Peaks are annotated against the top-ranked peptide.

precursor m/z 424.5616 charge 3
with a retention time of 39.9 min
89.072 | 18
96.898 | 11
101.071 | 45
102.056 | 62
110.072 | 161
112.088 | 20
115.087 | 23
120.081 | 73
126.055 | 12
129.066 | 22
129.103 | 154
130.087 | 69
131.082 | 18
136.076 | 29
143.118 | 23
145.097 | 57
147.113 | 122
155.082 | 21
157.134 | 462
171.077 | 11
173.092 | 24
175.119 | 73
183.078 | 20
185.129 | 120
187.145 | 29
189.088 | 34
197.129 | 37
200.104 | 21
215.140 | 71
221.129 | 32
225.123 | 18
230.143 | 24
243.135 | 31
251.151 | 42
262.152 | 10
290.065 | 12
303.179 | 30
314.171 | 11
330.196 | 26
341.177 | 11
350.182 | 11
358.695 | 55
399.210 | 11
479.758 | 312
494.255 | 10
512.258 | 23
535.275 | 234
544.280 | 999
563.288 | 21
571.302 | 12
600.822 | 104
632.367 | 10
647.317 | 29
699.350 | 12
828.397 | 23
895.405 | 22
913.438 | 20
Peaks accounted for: y(1) +R 175.119 | y(2) +Q 303.179 | y(3)^2+ +R 230.143 | y(5)^2+ +QE 358.695 | y(7)^2+ +LE 479.758 | y(8)^2+ +E 544.280 | y(9)^2+ +L 600.822 | b(2) +AL 185.129 | b(3) +E 314.171 | y(5)-17 699.350 | y(5)-17^2+ 350.182 | y(6)-17 828.397 | y(8)-18^2+ 535.275 | a(2) 157.134 | internal LE-28 215.140 | internal LE-18 225.123 | internal LE 243.135 | Q immonium 101.071 | E immonium 102.056 | R-17 immonium 112.088
Likeliest peptide: ALELEQERQR - 99%
Modified residues: none
Elemental formula: C52H90N18O19
Monoisotopic mass: 1270.6630 Da
Error: +0.0 ppm
Bonds covered: 7 of 9
Protein's organism: Mus musculus
Stretches of unproven order: L4-E5, Q6-E7

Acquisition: The sample comes from Mus musculus. Recorded for this sample: material: primary hepatocytes; genotype: liver-specific Cluh knockout. Cleavage enzyme: trypsin. The instrument in this experiment was Q Exactive; ions were fragmented by HCD.